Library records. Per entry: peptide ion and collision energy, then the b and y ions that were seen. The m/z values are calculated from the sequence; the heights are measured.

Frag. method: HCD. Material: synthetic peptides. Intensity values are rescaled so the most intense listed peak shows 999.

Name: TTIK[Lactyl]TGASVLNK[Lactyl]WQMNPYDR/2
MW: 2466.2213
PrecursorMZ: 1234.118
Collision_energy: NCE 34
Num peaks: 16
175.119 999 y1
203.103 223 b2
290.146 108 y2
516.303 113 b4
550.262 790 y4
664.305 341 y5
795.345 225 y6
923.404 289 y7
1109.483 320 y8
1309.599 171 y9
1423.642 366 y10
1536.726 377 y11
1635.795 169 y12
1722.827 264 y13
1850.885 277 y15
1951.933 157 y16

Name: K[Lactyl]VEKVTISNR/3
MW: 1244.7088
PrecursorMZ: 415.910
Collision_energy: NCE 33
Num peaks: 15
175.119 362 y1
188.601 4 y3 2+
245.143 8 y4 2+
279.168 70 b4 2+
289.162 76 y2
300.192 39 b2
376.194 999 y3
379.226 79 b6 2+
429.234 154 b3
489.278 691 y4
557.329 373 b4
590.326 675 y5
656.398 105 b5
689.394 47 y6
757.445 50 b6

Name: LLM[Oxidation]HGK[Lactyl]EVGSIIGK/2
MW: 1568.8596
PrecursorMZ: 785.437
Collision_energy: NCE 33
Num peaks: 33
147.113 229 y1
204.134 999 y2
227.175 171 b2
317.218 642 y3
374.211 100 b3
430.302 111 y4
449.229 28 b7 2+
498.763 70 b8 2+
511.270 79 b4
517.334 67 y5
527.273 36 b9 2+
568.291 69 b5
570.790 115 b10 2+
574.356 211 y6
598.835 415 y11 2+
627.332 29 b11 2+
672.353 276 y12 2+
673.424 137 y7
683.874 12 b12 2+
728.895 88 y13 2+
768.407 116 b6
802.467 125 y8
897.450 219 b7
996.518 215 b8
1002.583 120 y9
1053.540 110 b9
1059.604 511 y10
1140.572 348 b10
1196.663 332 y11
1253.656 227 b11
1343.699 47 y12
1366.740 153 b12
1423.761 31 b13

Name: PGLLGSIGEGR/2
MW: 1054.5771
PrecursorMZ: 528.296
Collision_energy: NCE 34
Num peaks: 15
155.081 573 b2
175.119 104 y1
232.140 128 y2
268.166 623 b3
361.183 20 y3
381.250 61 b4
418.204 124 y4
438.271 10 b5
451.259 11 y9 2+
531.289 79 y5
618.321 158 y6
675.342 999 y7
788.426 544 y8
901.510 169 y9
958.532 424 y10

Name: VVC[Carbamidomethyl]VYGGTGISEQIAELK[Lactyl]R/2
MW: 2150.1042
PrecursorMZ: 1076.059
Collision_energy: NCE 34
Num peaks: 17
175.119 497 y1
199.144 223 b2
375.235 179 y2
488.319 257 y3
617.362 172 y4
688.399 334 y5
801.483 121 y6
929.541 200 y7
1058.584 105 y8
1145.616 787 y9
1258.700 145 y10
1315.722 478 y11
1416.769 198 y12
1473.791 319 y13
1530.812 999 y14
1693.875 733 y15
1792.944 101 y16

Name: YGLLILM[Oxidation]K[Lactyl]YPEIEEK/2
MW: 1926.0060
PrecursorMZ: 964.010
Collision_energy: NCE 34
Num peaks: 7
147.113 355 y1
276.155 332 y2
518.282 199 y4
744.377 598 y6
1183.643 999 b9
1409.739 102 b11
1651.865 77 b13

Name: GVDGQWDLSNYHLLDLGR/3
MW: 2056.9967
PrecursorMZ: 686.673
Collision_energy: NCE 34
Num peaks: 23
157.097 524 b2
175.119 677 y1
232.140 222 y2
272.124 274 b3
345.224 999 y3
412.243 215 y7 2+
460.251 488 y4
493.775 101 y8 2+
573.336 517 y5
594.312 230 y10 2+
650.854 290 y11 2+
686.420 765 y6
708.367 262 y12 2+
801.407 259 y13 2+
823.478 610 y7
893.947 94 y15 2+
951.461 139 y16 2+
986.542 212 y8
1100.585 296 y9
1187.617 526 y10
1300.701 267 y11
1415.728 179 y12
1601.807 140 y13

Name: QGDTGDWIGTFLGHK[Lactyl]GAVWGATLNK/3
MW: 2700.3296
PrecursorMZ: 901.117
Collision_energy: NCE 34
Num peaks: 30
147.113 279 y1
186.087 258 b2
261.156 999 y2
301.114 208 b3
302.177 102 y6 2+
374.240 394 y3
402.162 70 b4
459.183 279 b5
475.287 413 y4
546.325 132 y5
574.210 112 b6
603.346 464 y6
677.367 251 y12 2+
705.878 164 y13 2+
762.420 150 y14 2+
789.425 674 y7
835.954 114 y15 2+
886.478 151 y16 2+
888.494 277 y8
914.989 765 y17 2+
959.531 161 y9
971.531 196 y18 2+
1016.552 785 y10
1064.571 155 y19 2+
1150.595 193 y21 2+
1216.668 454 y11
1353.727 150 y12
1410.749 395 y13
1523.833 112 y14
1828.970 120 y17

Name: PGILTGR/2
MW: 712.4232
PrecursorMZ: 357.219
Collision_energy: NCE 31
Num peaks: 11
155.081 614 b2
175.119 270 y1
232.140 65 y2
268.166 192 b3
333.188 321 y3
381.250 49 b4
446.272 583 y4
482.297 5 b5
539.319 2 b6
559.356 318 y5
616.378 999 y6

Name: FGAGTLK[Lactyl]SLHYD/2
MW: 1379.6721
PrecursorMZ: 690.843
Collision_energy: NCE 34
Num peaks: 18
205.097 999 b2
276.134 173 b3
297.108 189 y2
333.156 57 b4
417.703 23 y6 2+
434.167 769 y3
434.203 23 b5
474.245 45 y7 2+
524.769 22 y8 2+
547.251 144 y4
634.283 437 y5
834.399 571 y6
947.483 361 y7
1048.531 117 y8
1084.579 29 b10
1105.552 315 y9
1176.589 99 y10
1233.611 167 y11